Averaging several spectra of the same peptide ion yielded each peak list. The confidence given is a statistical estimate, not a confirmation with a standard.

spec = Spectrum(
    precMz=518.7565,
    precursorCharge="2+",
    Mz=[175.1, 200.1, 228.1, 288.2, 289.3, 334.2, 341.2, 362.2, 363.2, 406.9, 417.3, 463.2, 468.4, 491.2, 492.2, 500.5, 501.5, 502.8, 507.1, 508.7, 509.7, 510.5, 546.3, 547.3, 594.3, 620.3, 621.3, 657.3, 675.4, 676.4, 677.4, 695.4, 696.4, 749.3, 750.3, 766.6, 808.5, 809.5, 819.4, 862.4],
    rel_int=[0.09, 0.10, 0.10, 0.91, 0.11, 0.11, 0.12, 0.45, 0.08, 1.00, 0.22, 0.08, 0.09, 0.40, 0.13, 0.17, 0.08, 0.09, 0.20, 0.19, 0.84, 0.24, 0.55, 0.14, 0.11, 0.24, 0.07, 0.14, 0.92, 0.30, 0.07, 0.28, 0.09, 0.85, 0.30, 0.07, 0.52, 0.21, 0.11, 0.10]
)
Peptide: Q[Gln->pyro-Glu]IHEEEIR - confident
Modified residues: cyclisation to pyroglutamate on Q1
From protein: Keratin, type II cytoskeletal 8 (Krt8, Q10758)
Position in protein: 226-233
Organism: Rattus norvegicus
Residues whose order the peaks leave open: Q1-I2
Marked peaks:
mz,ion
175.1,y1
288.2,y2
334.2,a3
362.2,b3
363.2,b3 13C
406.9,y6++
417.3,y3
491.2,b4
492.2,b4 13C
509.7,precursor-H2O++
546.3,y4
547.3,y4 13C
620.3,b5
621.3,b5 13C
657.3,y5-H2O
675.4,y5
676.4,y5 13C
749.3,b6
750.3,b6 13C
862.4,b7

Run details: The analysed material came from Rattus norvegicus. Fragmented by CID. Fragments were measured at unit resolution, so match them within 0.5 m/z.